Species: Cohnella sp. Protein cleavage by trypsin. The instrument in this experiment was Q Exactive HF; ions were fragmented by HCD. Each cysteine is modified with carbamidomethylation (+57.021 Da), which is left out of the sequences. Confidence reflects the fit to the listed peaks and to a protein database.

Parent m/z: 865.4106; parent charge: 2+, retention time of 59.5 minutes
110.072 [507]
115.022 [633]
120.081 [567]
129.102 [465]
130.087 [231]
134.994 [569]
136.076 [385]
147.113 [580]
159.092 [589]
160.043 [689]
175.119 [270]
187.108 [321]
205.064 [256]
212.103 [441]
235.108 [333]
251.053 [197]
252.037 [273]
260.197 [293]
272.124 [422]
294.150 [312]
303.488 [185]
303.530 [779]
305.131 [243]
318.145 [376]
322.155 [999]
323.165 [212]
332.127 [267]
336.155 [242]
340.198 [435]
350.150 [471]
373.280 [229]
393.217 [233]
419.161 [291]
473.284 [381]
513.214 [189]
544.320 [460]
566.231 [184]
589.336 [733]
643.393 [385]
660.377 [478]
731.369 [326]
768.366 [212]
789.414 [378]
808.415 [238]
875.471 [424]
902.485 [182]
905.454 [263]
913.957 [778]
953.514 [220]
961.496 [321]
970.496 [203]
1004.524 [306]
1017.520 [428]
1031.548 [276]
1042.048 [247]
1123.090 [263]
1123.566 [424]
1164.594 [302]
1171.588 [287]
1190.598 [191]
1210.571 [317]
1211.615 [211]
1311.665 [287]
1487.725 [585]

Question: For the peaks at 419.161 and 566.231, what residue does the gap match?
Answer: Gap 147.070: phenylalanine (F), residue mass 147.068.

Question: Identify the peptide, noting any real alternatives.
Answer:
1. DVGM[Oxidation]FFDLEAPVVM[Oxidation]K - secure

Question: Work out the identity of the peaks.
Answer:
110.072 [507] n/a
115.022 [633] n/a
120.081 [567] imm(F)
129.102 [465] y1-H2O+
130.087 [231] y1-NH3+
134.994 [569] n/a
136.076 [385] n/a
147.113 [580] y1+
159.092 [589] n/a
160.043 [689] n/a
175.119 [270] n/a
187.108 [321] a2+
205.064 [256] n/a
212.103 [441] n/a
235.108 [333] n/a
251.053 [197] n/a
252.037 [273] n/a
260.197 [293] n/a
272.124 [422] b3+
294.150 [312] y2+
303.488 [185] n/a
303.530 [779] n/a
305.131 [243] n/a
318.145 [376] n/a
322.155 [999] n/a
323.165 [212] n/a
332.127 [267] n/a
336.155 [242] n/a
340.198 [435] n/a
350.150 [471] n/a
373.280 [229] n/a
393.217 [233] y3+
419.161 [291] b4+
473.284 [381] n/a
513.214 [189] n/a
544.320 [460] n/a
566.231 [184] b5+
589.336 [733] y5+
643.393 [385] n/a
660.377 [478] y6+
731.369 [326] n/a
768.366 [212] n/a
789.414 [378] y7+
808.415 [238] n/a
875.471 [424] n/a
902.485 [182] y8+
905.454 [263] n/a
913.957 [778] n/a
953.514 [220] n/a
961.496 [321] n/a
970.496 [203] n/a
1004.524 [306] n/a
1017.520 [428] y9+
1031.548 [276] n/a
1042.048 [247] n/a
1123.090 [263] n/a
1123.566 [424] n/a
1164.594 [302] y10+
1171.588 [287] n/a
1190.598 [191] n/a
1210.571 [317] n/a
1211.615 [211] n/a
1311.665 [287] y11+
1487.725 [585] n/a

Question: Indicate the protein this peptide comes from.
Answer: Gfo/Idh/MocA family oxidoreductase (KB449_19400, A0ABT6TK90, Cohnella hashimotonis), residues 17 to 31.

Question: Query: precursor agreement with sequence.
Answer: The error is -2.1 ppm, given a calculated m/z of 865.4124.